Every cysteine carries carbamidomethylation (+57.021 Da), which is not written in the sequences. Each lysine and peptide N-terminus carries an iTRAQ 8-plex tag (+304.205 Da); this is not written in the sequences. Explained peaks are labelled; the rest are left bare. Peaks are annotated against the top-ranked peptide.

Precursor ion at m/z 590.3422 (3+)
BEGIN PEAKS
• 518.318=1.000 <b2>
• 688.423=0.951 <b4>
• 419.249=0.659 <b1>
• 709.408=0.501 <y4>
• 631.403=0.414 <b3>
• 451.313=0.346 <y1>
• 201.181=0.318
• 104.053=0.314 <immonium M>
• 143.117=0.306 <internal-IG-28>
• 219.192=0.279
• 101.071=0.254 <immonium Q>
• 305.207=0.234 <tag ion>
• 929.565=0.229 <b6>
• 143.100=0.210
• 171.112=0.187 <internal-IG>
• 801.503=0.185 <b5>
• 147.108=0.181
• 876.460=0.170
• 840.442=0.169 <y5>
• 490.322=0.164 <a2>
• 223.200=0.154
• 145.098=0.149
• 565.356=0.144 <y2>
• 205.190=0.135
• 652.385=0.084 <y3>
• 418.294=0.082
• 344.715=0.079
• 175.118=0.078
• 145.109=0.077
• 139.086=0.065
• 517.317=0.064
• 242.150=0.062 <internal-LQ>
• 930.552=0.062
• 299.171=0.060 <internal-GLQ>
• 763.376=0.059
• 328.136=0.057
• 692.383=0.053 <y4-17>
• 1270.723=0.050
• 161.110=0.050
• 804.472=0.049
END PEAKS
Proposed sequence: NVIGLQMGSNK
Reliability: high, 99%
Modified residues: only the fixed ones; Calculated mass: 1768.0127 Da; Error: -4.5 ppm; Share of listed intensity explained: 73%; Bonds covered: 10 of 10; Precursor neutral mass: 1768.005 Da; Cleavage: one end was not made by the enzyme

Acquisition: Enzymatic digestion was performed using trypsin. Tandem mass spectra were obtained on Q Exactive.